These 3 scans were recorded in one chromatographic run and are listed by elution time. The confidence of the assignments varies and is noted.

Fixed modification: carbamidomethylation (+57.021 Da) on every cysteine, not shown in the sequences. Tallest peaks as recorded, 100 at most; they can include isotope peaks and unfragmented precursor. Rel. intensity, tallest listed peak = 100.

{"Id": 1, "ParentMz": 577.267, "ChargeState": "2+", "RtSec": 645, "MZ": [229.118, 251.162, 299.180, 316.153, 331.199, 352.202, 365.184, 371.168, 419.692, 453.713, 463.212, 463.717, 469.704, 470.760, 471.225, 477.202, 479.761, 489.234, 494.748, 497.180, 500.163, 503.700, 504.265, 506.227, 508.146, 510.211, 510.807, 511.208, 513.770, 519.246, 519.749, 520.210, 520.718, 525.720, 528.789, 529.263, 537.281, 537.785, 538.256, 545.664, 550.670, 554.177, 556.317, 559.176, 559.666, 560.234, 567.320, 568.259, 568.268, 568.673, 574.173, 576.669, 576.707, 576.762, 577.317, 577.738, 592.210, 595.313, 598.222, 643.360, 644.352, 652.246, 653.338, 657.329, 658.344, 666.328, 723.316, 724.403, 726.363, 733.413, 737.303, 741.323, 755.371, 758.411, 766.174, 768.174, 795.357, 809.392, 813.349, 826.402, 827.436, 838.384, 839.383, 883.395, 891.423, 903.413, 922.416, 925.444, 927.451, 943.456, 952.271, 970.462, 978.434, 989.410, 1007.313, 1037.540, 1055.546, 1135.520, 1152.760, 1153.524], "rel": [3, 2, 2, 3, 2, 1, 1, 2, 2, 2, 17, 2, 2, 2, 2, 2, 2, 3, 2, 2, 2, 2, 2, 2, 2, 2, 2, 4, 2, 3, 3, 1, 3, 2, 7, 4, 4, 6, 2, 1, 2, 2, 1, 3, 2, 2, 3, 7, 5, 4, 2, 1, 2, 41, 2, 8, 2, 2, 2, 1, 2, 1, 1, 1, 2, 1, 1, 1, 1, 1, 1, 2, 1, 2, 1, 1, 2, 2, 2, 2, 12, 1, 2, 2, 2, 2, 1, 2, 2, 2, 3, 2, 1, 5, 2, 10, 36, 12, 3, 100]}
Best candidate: LDSPSRS(ph)PSK (confidence 80%); alternatively LDSPS(ph)RSPSK (confidence 15%)
Same sequence; the site is what is uncertain.
Ion assignments under the best match: b2 (229.12) | b3 (316.15) | y3 (331.20) | y6^2+ (371.17) | y7^2+ (419.69) | y8^2+ (463.21) | y8^2+ isotope (463.72) | y9^2+ (520.72) | y5-98 (556.32) | precursor-18^2+ (568.26) | y6-98 (643.36) | y6-18 (723.32) | y6 (741.32) | y8-98 (827.44) | y7 (838.38) | y7 isotope (839.38) | b9-18 (989.41) | precursor (1153.52)

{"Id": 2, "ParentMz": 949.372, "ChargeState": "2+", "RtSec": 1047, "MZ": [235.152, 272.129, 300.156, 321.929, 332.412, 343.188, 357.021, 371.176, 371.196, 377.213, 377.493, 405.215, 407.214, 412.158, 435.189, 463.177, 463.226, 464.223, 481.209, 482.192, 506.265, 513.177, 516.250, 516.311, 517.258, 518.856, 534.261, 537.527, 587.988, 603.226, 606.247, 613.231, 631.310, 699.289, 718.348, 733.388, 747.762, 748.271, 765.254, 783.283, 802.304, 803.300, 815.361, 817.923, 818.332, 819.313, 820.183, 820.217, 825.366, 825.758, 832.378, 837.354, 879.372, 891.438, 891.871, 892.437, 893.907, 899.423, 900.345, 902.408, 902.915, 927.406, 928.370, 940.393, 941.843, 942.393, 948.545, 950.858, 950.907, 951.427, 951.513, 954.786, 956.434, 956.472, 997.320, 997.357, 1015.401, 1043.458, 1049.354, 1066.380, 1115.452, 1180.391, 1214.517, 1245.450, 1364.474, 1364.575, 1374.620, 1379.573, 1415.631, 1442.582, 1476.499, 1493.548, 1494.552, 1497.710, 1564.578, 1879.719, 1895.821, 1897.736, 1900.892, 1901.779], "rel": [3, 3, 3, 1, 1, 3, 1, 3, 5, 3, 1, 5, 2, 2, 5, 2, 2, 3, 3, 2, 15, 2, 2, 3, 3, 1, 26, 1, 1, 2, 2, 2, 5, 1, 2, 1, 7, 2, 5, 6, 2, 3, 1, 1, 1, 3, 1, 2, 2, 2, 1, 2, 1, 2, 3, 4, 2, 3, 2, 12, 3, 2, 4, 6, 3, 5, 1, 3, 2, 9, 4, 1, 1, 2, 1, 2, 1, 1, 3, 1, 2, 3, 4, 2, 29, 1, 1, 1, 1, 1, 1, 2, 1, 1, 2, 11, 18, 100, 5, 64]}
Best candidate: VYAAEPSNADDCY(ph)QSK (confidence 85%); alternatively VYAAEPSNADDCYQS(ph)K (confidence 5%)
Same sequence; the site is what is uncertain.
Ion assignments under the best match: b4 (405.22) | a5 (506.27) | b5-18 (516.25) | b5 (534.26) | b6 (631.31) | b7 (718.35) | y5 (765.25) | b8-17 (815.36) | b8 (832.38) | b11-18 (1115.45) | y9 (1180.39) | y11 (1364.47) | y12-17 (1476.50) | y12 (1493.55) | y12 isotope (1494.55) | y13 (1564.58) | precursor (1897.74)

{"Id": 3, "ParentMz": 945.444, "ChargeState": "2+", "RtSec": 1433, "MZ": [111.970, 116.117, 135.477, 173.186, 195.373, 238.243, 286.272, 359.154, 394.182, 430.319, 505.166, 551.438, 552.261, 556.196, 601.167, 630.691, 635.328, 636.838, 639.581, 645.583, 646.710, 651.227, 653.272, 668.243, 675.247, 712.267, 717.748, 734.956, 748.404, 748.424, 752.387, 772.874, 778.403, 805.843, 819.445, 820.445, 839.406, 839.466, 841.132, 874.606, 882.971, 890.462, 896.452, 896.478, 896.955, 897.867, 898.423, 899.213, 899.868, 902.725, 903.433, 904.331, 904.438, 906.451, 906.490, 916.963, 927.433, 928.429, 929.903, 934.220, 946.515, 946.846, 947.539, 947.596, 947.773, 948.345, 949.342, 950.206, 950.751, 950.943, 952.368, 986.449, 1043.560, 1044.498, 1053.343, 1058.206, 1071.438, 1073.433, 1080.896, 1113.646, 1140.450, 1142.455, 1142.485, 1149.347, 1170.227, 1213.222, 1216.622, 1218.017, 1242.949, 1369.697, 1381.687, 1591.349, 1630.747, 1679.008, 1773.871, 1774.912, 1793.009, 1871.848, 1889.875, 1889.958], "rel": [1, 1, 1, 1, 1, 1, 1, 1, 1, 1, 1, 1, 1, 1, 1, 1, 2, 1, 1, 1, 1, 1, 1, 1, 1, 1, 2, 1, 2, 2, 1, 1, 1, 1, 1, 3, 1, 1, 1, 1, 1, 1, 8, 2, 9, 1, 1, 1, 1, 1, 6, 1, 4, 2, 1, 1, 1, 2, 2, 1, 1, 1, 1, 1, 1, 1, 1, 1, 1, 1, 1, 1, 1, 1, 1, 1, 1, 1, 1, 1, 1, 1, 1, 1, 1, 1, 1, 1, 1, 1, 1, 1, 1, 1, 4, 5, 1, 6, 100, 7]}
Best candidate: HQQQLLAS(ph)PGSSTVDNK (confidence 40%); alternatively HQQQLLASPGS(ph)STVDNK (confidence 10%); alternatively HQQQLLASPGSS(ph)TVDNK (confidence 10%); alternatively none of these (confidence 40%)
Same sequence; the site is what is uncertain.
Ion assignments under the best match: y3-17 (359.15) | b3 (394.18) | b5 (635.33) | b6 (748.40) | b7 (819.45) | precursor-98^2+ (896.45) | precursor-98^2+ isotope (896.96) | b8 (986.45) | y11-98 (1044.50) | y10 (1071.44) | y11 (1142.49) | b12-98 (1216.62) | precursor (1889.88)

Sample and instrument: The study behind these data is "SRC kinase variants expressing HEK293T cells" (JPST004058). Source organism: Homo sapiens. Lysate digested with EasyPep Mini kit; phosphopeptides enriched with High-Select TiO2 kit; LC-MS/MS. The sample: strain: HEK293T; material: cell lysate; extract: TiO2 phosphopeptide enrichment. Proteolytic enzyme: trypsin.